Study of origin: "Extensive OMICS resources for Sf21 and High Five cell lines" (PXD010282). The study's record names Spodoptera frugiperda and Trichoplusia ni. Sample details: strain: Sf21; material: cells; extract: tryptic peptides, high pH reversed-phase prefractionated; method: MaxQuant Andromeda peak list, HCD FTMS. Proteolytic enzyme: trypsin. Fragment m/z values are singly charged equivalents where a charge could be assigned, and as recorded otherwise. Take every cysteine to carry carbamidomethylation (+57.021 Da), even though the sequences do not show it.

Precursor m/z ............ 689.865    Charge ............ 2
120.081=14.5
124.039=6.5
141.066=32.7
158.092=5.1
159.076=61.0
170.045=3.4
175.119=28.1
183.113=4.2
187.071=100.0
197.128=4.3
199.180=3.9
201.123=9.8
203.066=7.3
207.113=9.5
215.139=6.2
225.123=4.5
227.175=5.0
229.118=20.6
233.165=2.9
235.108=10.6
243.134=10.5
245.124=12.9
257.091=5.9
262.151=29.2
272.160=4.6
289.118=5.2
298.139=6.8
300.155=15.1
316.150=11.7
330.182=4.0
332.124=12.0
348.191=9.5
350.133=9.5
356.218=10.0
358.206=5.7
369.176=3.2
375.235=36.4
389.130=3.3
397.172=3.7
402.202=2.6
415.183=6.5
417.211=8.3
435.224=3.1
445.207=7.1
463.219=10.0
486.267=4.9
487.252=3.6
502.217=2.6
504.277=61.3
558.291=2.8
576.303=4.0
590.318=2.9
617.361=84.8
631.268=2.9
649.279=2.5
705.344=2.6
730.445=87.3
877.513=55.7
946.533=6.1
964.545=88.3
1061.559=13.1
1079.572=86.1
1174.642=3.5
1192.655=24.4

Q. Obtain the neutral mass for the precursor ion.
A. 1377.715 Da. Working: subtract the proton mass 1.00728 from the m/z, then multiply by 2.

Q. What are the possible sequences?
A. GELDSFLIEISR (99%)

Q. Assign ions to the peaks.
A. [(187.071, "b_2"), (964.545, "y_8"), (730.445, "y_6"), (1079.572, "y_9"), (617.361, "y_5"), (504.277, "y_4"), (159.076, "a_2"), (877.513, "y_7"), (375.235, "y_3"), (262.151, "y_2"), (175.119, "y_1"), (1192.655, "y_10"), (229.118, "internal LD"), (300.155, "b_3"), (120.081, "immonium F"), (1061.559, "y_9-H2O"), (245.124, "y_2-NH3"), (332.124, "internal DSF-H2O"), (316.150, "internal LDS"), (235.108, "internal SF"), (243.134, "internal EL"), (463.219, "internal LDSF"), (356.218, "internal LIE"), (201.123, "internal IS"), (350.133, "internal DSF"), (348.191, "internal SFL"), (207.113, "internal SF-CO"), (203.066, "internal DS"), (298.139, "internal LDS-H2O"), (415.183, "b_4"), (215.139, "internal EL-CO"), (946.533, "y_8-H2O"), (358.206, "y_3-NH3"), (158.092, "y_1-NH3"), (227.175, "internal LI"), (486.267, "y_4-H2O"), (272.160, "a_3"), (225.123, "internal EL-H2O"), (183.113, "internal IS-H2O"), (330.182, "internal SFL-H2O"), (199.180, "internal LI-CO"), (397.172, "b_4-H2O"), (487.252, "y_4-NH3"), (1174.642, "y_10-H2O"), (631.268, "b_6-H2O"), (502.217, "b_5"), (649.279, "b_6")]

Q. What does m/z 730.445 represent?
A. m/z 730.445 is labelled y_6, which refers to the last 6 residues (LIEISR), charge 1+.

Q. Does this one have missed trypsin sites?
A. None present.

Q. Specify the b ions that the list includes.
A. b2, b3, b4, b5 and b6.